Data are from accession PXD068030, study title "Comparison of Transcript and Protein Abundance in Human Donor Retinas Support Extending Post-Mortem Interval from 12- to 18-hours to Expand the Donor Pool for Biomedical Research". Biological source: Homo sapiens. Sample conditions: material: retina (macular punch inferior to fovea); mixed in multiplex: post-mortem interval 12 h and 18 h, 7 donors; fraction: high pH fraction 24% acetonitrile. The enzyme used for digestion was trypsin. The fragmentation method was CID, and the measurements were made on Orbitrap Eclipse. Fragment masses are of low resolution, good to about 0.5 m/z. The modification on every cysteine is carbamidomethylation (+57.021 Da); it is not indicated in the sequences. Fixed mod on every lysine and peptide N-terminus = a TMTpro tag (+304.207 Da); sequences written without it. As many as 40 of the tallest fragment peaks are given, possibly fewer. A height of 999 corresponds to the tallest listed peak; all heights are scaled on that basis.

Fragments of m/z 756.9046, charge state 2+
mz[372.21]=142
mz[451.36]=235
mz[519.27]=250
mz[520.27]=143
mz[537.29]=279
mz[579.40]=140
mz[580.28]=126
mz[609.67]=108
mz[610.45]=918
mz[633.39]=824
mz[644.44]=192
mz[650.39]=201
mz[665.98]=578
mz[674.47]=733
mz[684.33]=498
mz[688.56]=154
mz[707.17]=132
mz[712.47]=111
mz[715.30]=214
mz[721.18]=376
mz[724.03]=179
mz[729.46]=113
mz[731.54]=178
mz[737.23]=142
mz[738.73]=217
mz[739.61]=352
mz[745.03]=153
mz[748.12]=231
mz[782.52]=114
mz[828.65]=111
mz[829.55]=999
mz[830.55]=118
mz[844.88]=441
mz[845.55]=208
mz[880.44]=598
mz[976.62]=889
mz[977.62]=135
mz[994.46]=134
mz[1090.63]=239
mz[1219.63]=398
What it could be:
* TLNPVFNEQF | confident
Formula: C64[13C]7H106N14[15N]2O20; Theoretical neutral mass: 1511.7945 Da; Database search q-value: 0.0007; Taxon: Homo sapiens; Measured neutral mass: 1511.795 Da; Peptide ends: one end was not made by the enzyme
Matched peaks: y4 = 537.29; y5 = 684.33; y7 = 880.44; y8 = 994.46; b3 = 633.39; b5 = 829.55; b6 = 976.62; b7 = 1090.63; b8 = 1219.63; b4-H2O = 712.47; b2 or y4-H2O = 519.27; precursor-H2O++ = 748.12; b5 isotope = 830.55; b6 isotope = 977.62